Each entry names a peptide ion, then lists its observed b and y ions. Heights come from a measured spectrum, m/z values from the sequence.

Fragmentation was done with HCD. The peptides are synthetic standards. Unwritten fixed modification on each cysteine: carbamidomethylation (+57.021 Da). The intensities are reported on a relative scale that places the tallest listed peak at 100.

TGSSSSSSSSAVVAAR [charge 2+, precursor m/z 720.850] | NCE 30
159.076=31 [b2]
175.119=15 [y1]
246.108=28 [b3]
246.156=15 [y2]
317.193=43 [y3]
333.140=13 [b4]
416.262=41 [y4]
420.173=10 [b5]
515.330=16 [y5]
586.367=26 [y6]
673.399=36 [y7]
681.269=6 [b8]
760.431=67 [y8]
847.463=88 [y9]
934.495=100 [y10]
1021.527=98 [y11]
1108.559=71 [y12]
1195.591=27 [y13]
1282.623=8 [y14]

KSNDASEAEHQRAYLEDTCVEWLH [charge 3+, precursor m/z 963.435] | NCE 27
156.077=100 [y1]
216.134=2 [b2]
269.161=30 [y2]
445.204=10 [b4]
455.240=13 [y3]
516.241=2 [b5]
584.283=5 [y4]
603.273=2 [b6]
677.311=4 [b12²⁺]
712.829=3 [b13²⁺]
732.316=3 [b7]
794.361=5 [b14²⁺]
843.382=2 [y6]
846.396=2 [y13²⁺]
850.903=5 [b15²⁺]
915.424=9 [b16²⁺]
932.396=4 [b9]
944.429=8 [y7]
972.938=18 [b17²⁺]
978.955=7 [y15²⁺]
1023.462=3 [b18²⁺]
1043.476=3 [y16²⁺]
1069.454=2 [b10]
1078.995=6 [y17²⁺]
1103.477=6 [b19²⁺]
1143.516=2 [y18²⁺]
1153.011=6 [b20²⁺]
1187.032=8 [y19²⁺]
1217.532=27 [b21²⁺]
1222.550=9 [y20²⁺]
1301.583=2 [y10]
1310.572=11 [b22²⁺]
1337.085=3 [y22²⁺]
1353.614=2 [b12]
1367.114=22 [b23²⁺]
1380.601=6 [y23²⁺]

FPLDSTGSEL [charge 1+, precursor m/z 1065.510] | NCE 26
245.128=17 [b2]
348.177=4 [y3]
358.213=10 [b3]
405.198=4 [y4]
473.239=70 [b4]
506.246=10 [y5]
560.271=38 [b5]
593.278=11 [y6]
661.319=34 [b6]
708.305=18 [y7]
718.341=26 [b7]
805.373=30 [b8]
821.389=10 [y8]
918.441=45 [y9]
934.415=100 [b9]

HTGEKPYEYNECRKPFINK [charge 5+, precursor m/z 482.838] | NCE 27
147.113=26 [y1]
239.114=42 [b2]
261.156=20 [y2]
261.158=20 [y4²⁺]
277.140=4 [b5²⁺]
296.135=7 [b3]
309.684=19 [y5²⁺]
325.666=8 [b6²⁺]
354.867=71 [y8³⁺]
374.240=12 [y3]
397.882=6 [y9³⁺]
425.178=44 [b4]
435.896=7 [y10³⁺]
471.719=34 [b8²⁺]
490.250=15 [y11³⁺]
521.308=11 [y4]
531.797=19 [y8²⁺]
533.265=23 [y12³⁺]
553.273=52 [b5]
587.619=29 [y13³⁺]
596.319=18 [y9²⁺]
598.274=25 [b14³⁺]
619.970=100 [y14³⁺]
653.340=17 [y10²⁺]
674.794=11 [b11²⁺]
724.690=7 [y17³⁺]
734.872=23 [y11²⁺]
799.393=18 [y12²⁺]
880.925=13 [y13²⁺]
929.451=5 [y14²⁺]

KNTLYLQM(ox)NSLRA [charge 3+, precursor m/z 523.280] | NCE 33
243.145=13 [b2]
246.156=16 [y2]
310.674=3 [b5²⁺]
344.193=8 [b3]
354.179=9 [y6²⁺]
359.240=28 [y3]
367.216=6 [b6²⁺]
418.208=10 [y7²⁺]
431.245=3 [b7²⁺]
446.272=46 [y4]
457.277=34 [b4]
474.750=6 [y8²⁺]
504.763=5 [b8²⁺]
556.282=1 [y9²⁺]
560.315=96 [y5]
620.340=100 [b5]
707.350=67 [y6]
733.424=40 [b6]
835.409=22 [y7]
861.483=12 [b7]
948.493=3 [y8]
1008.518=1 [b8]
1111.556=1 [y9]

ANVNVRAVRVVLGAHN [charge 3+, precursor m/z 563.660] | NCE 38
133.061=23 [y1]
186.087=19 [b2]
270.120=12 [y2]
285.156=3 [b3]
341.157=3 [y3]
398.178=4 [y4]
399.199=4 [b4]
482.788=2 [y9²⁺]
490.791=9 [b9²⁺]
589.859=6 [b11²⁺]
646.401=4 [b12²⁺]
674.912=52 [b13²⁺]
702.913=2 [y13²⁺]
710.431=100 [b14²⁺]
778.960=6 [b15²⁺]

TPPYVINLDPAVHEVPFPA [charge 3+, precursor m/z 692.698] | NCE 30
187.108=100 [y2]
199.108=9 [b2]
296.160=3 [b3]
431.229=2 [y4]
459.224=4 [b4]
530.297=2 [y5]
558.292=9 [b5]
671.376=7 [b6]
709.377=2 [b13²⁺]
773.899=13 [b14²⁺]
785.419=5 [b7]
809.435=2 [y15²⁺]
823.433=14 [b15²⁺]
945.493=4 [b17²⁺]
1013.530=4 [b9]

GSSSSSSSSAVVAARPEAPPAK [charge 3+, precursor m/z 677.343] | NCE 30
145.061=18 [b2]
147.113=17 [y1]
315.203=7 [y3]
319.125=5 [b4]
406.157=5 [b5]
412.255=28 [y4]
483.293=11 [y5]
504.285=8 [y10²⁺]
553.819=8 [y11²⁺]
603.354=16 [y12²⁺]
638.872=21 [y13²⁺]
682.388=27 [y14²⁺]
709.388=14 [y7]
725.904=66 [y15²⁺]
769.420=75 [y16²⁺]
812.936=100 [y17²⁺]
856.452=87 [y18²⁺]
858.413=7 [b19²⁺]
899.968=42 [y19²⁺]
936.526=6 [y9]
943.484=17 [y20²⁺]
1007.563=13 [y10]
1106.632=15 [y11]
1205.700=7 [y12]

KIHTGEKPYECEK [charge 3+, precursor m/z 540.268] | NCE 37
147.113=16 [y1]
242.186=7 [b2]
276.155=6 [y2]
379.245=11 [b3]
397.730=3 [b7²⁺]
413.176=54 [y6²⁺]
436.186=33 [y3]
477.223=4 [y7²⁺]
480.293=2 [b4]
541.745=1 [y8²⁺]
565.229=28 [y4]
570.255=5 [y9²⁺]
620.779=19 [y10²⁺]
666.357=12 [b6]
689.309=30 [y11²⁺]
728.292=45 [y5]
736.846=4 [b12²⁺]
745.851=6 [y12²⁺]
794.452=10 [b7]
825.345=100 [y6]
953.440=7 [y7]
1139.504=11 [y9]
1240.551=12 [y10]

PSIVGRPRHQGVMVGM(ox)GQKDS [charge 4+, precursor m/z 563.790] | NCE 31
106.050=11 [y1]
185.092=11 [b2]
221.077=6 [y2]
341.147=5 [y6²⁺]
349.172=17 [y3]
369.658=8 [y7²⁺]
395.892=8 [b11³⁺]
419.192=5 [y8²⁺]
428.914=34 [b12³⁺]
472.594=32 [b13³⁺]
477.230=3 [y4]
505.617=9 [b14³⁺]
524.624=16 [b15³⁺]
534.247=34 [y10²⁺]
534.252=34 [y5]
573.636=7 [b16³⁺]
592.643=5 [b17³⁺]
593.334=9 [b11²⁺]
635.330=3 [b18³⁺]
642.868=54 [b12²⁺]
681.287=10 [y6]
690.023=10 [y19³⁺]
708.388=100 [b13²⁺]
716.370=10 [b20³⁺]
719.034=32 [y20³⁺]
738.309=38 [y7]
757.922=27 [b14²⁺]
786.433=59 [b15²⁺]
837.377=7 [y8]

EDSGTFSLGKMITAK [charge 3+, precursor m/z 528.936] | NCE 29
147.113=21 [y1]
218.150=11 [y2]
245.077=11 [b2]
319.198=18 [y3]
346.212=2 [y6²⁺]
374.723=18 [y7²⁺]
431.265=12 [y8²⁺]
432.282=12 [y4]
474.781=53 [y9²⁺]
548.315=100 [y10²⁺]
563.322=21 [y5]
598.839=58 [y11²⁺]
627.350=83 [y12²⁺]
670.866=82 [y13²⁺]
691.417=3 [y6]
728.379=19 [y14²⁺]
748.439=50 [y7]
861.523=16 [y8]
948.555=27 [y9]
1095.623=7 [y10]